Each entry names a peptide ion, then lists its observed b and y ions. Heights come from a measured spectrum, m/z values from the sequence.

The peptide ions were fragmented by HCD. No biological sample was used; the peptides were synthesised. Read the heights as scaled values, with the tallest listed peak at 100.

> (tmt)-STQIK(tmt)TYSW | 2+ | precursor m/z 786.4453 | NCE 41
205.097	5	y1
292.129	5	y2
317.202	29	b1
418.250	29	b2
508.829	23	b5 2+
546.308	100	b3
559.353	15	b6 2+
640.884	6	b7 2+
659.393	38	b4
684.400	4	b8 2+
913.498	16	y5
1016.650	1	b5
1026.582	5	y6
1154.641	2	y7
1255.688	3	y8

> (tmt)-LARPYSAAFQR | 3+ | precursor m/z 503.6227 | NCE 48
175.119	100	y1
285.700	12	b3 2+
303.178	11	y2
343.254	78	b1
414.291	60	b2
415.758	6	b5 2+
450.246	20	y3
459.274	25	b6 2+
494.793	34	b7 2+
521.283	20	y4
530.311	19	b8 2+
570.393	5	b3
583.807	5	y10 2+
592.320	25	y5
679.352	44	y6
842.416	16	y7
939.468	44	y8
988.578	5	b7

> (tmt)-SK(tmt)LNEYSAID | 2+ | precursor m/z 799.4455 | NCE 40
247.129	7	y2
317.202	5	b1
515.818	100	b5 2+
597.350	69	b6 2+
640.866	81	b7 2+
674.460	7	b2
676.385	20	b8 2+
732.927	2	b9 2+
787.544	4	b3
901.587	6	b4
1030.630	9	b5
1193.693	4	b6
1280.725	4	b7
1351.762	1	b8

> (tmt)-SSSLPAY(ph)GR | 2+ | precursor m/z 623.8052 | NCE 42
175.119	63	y1
232.140	15	y2
317.202	27	b1
322.134	3	y5 2+
404.234	25	b2
475.170	9	y3
491.266	90	b3
546.207	6	y4
604.350	100	b4
643.260	81	y5
701.403	8	b5
756.344	15	y6
772.440	27	b6
843.376	12	y7
930.408	16	y8
1015.470	2	b7

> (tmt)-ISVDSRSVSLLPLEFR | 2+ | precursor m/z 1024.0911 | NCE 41
175.119	62	y1
322.187	100	y2
343.254	32	b1
430.286	28	b2
451.230	5	y3
529.355	10	b3
564.314	3	y4
580.837	10	y10 2+
637.369	11	b10 2+
644.382	50	b4
661.367	26	y5
693.911	13	b11 2+
702.404	32	y12 2+
731.414	5	b5
742.438	7	b12 2+
774.451	7	y6
798.980	1	b13 2+
863.501	4	b14 2+
887.515	6	b6
974.547	8	b7
1073.635	5	y9
1160.647	10	b9
1273.731	3	b10
1386.815	8	b11

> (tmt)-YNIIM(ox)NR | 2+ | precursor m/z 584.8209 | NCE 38
175.119	66	y1
289.162	20	y2
393.234	31	b1
507.276	65	b2
549.281	3	y4
620.361	100	b3
662.365	3	y5
733.445	51	b4
776.408	5	y6
880.480	5	b5
994.523	3	b6

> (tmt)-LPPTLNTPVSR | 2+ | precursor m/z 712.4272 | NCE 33
175.119	6	y1
262.151	1	y2
343.254	98	b1
440.307	4	b2
458.272	5	y4
492.777	8	y9 2+
541.304	70	y10 2+
559.320	2	y5
638.407	2	b4
673.363	3	y6
751.492	2	b5
786.447	3	y7
865.534	2	b6
887.495	3	y8
966.582	4	b7
984.547	11	y9
1081.600	100	y10
1162.703	1	b9
1249.735	2	b10

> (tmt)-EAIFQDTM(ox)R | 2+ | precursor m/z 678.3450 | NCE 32
175.119	23	y1
322.154	1	y2
423.202	30	y3
430.250	25	b2
538.229	1	y4
543.334	41	b3
666.288	1	y5
690.402	23	b4
813.356	5	y6
818.461	16	b5
926.440	2	y7
933.488	100	b6
997.477	7	y8
1034.536	11	b7
1181.571	3	b8

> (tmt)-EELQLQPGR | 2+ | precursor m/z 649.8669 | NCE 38
175.119	70	y1
232.140	4	y2
329.193	94	y3
359.213	53	b1
457.252	16	y4
488.255	75	b2
570.336	18	y5
601.339	55	b3
698.394	14	y6
729.398	100	b4
811.478	29	y7
842.482	44	b5
940.521	25	y8
970.541	39	b6
1124.615	9	b8

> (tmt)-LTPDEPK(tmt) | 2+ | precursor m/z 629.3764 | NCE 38
343.254	66	b1
376.276	19	y1
407.729	3	y5 2+
444.302	66	b2
458.253	4	y6 2+
473.328	100	y2
602.371	45	y3
656.382	45	b4
717.398	9	y4
785.424	25	b5
814.451	61	y5
915.498	25	y6

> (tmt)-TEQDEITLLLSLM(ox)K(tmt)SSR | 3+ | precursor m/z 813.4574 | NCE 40
175.119	26	y1
262.151	9	y2
331.218	17	b1
349.183	9	y3
353.724	8	y4 2+
460.260	25	b2
527.300	2	y7 2+
583.842	2	y8 2+
588.319	20	b3
703.346	67	b4
706.441	9	y4
747.450	4	y11 2+
832.389	100	b5
853.476	2	y5
868.513	1	y13 2+
945.473	39	b6
966.560	2	y6
1046.520	46	b7
1053.592	5	y7
1054.577	4	y16 2+
1089.111	2	b15 2+
1132.627	3	b16 2+
1159.604	28	b8
1166.677	5	y8
1272.688	16	b9
1279.760	3	y9
1385.773	6	b10
1392.845	1	y10
1472.805	4	b11

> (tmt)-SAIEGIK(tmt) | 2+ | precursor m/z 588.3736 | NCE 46
317.202	69	b1
376.276	92	y1
388.239	100	b2
489.360	17	y2
501.323	35	b3
546.381	44	y3
630.366	37	b4
675.424	16	y4
687.387	39	b5
788.508	5	y5
800.472	5	b6

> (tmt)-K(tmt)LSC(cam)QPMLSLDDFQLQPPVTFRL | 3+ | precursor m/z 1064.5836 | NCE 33
288.203	2	y2
350.760	1	b2 2+
366.724	3	y6 2+
394.276	1	b3 2+
415.250	15	y7 2+
435.271	3	y3
474.291	4	b4 2+
536.319	9	y4
538.320	41	b5 2+
586.847	9	b6 2+
587.428	5	b1
635.388	2	y5
652.367	50	b7 2+
700.512	3	b2
708.909	34	b8 2+
732.440	12	y6
752.425	30	b9 2+
787.544	3	b3
808.967	6	b10 2+
829.493	100	y7
866.481	19	b11 2+
923.994	36	b12 2+
947.575	3	b4
957.552	20	y8
997.528	13	b13 2+
1061.557	23	b14 2+
1070.636	15	y9
1075.633	16	b5
1118.099	9	b15 2+
1182.129	11	b16 2+
1198.694	7	y10
1303.727	4	b7
1345.763	6	y11
1416.811	5	b8
1460.790	4	y12
1503.843	1	b9
1575.817	6	y13
1688.901	2	y14
1775.933	3	y15

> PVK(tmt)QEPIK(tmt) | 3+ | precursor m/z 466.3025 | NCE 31
197.128	10	b2
277.697	16	b3 2+
293.710	16	y3 2+
341.726	22	b4 2+
376.276	33	y1
406.247	27	b5 2+
454.774	3	b6 2+
489.360	12	y2
554.386	14	b3
586.413	100	y3
600.889	28	y6 2+
650.424	5	y7 2+
682.445	3	b4
715.455	8	y4
811.488	7	b5
843.514	3	y5